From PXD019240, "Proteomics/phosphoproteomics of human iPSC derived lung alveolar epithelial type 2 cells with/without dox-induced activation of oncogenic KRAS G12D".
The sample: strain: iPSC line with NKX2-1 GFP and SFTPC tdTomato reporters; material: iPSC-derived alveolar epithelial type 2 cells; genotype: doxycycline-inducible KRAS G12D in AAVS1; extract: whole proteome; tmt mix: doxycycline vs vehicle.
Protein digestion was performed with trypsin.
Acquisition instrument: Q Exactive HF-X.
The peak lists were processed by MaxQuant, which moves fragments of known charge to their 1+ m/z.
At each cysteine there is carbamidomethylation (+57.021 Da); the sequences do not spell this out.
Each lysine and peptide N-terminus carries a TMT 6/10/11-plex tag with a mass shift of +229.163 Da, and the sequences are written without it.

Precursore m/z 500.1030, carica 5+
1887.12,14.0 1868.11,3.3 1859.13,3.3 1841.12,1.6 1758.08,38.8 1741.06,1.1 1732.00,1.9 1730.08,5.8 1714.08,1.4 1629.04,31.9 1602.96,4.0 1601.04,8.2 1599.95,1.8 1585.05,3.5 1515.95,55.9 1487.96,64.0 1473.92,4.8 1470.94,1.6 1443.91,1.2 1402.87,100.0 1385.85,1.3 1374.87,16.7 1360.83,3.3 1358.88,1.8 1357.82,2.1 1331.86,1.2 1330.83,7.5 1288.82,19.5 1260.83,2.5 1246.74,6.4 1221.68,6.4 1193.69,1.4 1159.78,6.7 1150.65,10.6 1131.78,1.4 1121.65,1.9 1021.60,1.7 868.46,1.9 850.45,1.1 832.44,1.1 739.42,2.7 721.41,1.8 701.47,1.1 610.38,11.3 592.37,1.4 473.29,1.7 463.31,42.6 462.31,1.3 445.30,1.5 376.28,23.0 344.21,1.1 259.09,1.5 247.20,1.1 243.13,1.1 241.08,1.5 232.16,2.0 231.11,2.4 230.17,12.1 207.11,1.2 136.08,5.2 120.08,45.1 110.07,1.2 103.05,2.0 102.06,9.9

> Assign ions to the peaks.
102.06  imm. E
120.08  imm. F
230.17  whole tag
232.16  y2²⁺
241.08  internal-EE-H2O
243.13  internal-LE
259.09  internal-EE
344.21  b1
376.28  y1
445.30  y2-H2O
463.31  y2
592.37  y3-H2O
610.38  y3
701.47  b2
721.41  y4-H2O
739.42  y4
850.45  y5-H2O
868.46  y5
1131.78  a4
1159.78  b4
1260.83  a5
1288.82  b5
1374.87  a6
1385.85  b6-NH3
1402.87  b6
1487.96  a7
1515.95  b7
1601.04  a8
1629.04  b8
1730.08  a9
1741.06  b9-NH3
1758.08  b9
1859.13  a10
1887.12  b10

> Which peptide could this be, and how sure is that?
NKTKENILEEFSK - firm

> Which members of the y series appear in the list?
y1, y2, y3, y4 and y5.